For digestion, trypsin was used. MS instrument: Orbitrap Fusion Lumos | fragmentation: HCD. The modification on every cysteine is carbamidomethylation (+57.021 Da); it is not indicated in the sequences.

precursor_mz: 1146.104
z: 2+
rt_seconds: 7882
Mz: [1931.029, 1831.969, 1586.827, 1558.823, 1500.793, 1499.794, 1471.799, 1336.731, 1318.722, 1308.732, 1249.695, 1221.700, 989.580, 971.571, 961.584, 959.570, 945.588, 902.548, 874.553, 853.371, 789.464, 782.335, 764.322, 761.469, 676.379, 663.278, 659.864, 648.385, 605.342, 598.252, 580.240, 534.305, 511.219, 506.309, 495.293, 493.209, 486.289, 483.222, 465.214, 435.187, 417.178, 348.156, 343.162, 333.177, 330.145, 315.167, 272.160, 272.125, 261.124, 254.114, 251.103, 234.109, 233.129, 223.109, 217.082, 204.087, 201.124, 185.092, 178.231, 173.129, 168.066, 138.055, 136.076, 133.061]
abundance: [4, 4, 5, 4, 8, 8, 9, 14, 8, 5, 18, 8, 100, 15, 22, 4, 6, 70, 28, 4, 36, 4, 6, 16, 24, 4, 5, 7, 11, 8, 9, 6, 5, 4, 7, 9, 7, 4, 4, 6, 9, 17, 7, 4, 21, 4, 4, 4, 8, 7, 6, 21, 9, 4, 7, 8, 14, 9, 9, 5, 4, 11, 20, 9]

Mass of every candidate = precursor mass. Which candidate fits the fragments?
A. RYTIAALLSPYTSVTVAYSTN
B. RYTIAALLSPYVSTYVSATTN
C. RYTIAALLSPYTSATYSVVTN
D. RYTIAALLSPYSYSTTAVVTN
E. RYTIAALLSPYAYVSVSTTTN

D
Ion types: b and y; matched: 9 for A, 9 for B, 10 for C, 13 for D and 9 for E.

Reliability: 0.99
Labelled peaks:
y1	133.061
y2	234.109
y3	333.177
b4	534.305
b5	605.342
b6	676.379
b7	789.464
b8	902.548
b9	989.580
b11	1249.695
b12	1336.731
b13	1499.794
b14	1586.827
y2-NH3	217.082
y3-H2O	315.167
b9-H2O	971.571
b12-H2O	1318.722
b12-H2O++	659.864
a4	506.309
a6	648.385
a7	761.469
a8	874.553
a9	961.584
a11	1221.700
a12	1308.732
a13	1471.799
a14	1558.823
int(LS-CO)	173.129
int(SP)	185.092
int(LS)	201.124
int(YS-CO)	223.109
int(PY-CO)	233.129
int(YS)	251.103
int(PY)	261.124
int(TAV)	272.160
int(SPY-H2O)	330.145
int(SPY)	348.156
int(SPYS)	435.187
int(PYSY)	511.219
int(PYSYS)	598.252
imm(Y)	136.076
b13 isotope	1500.793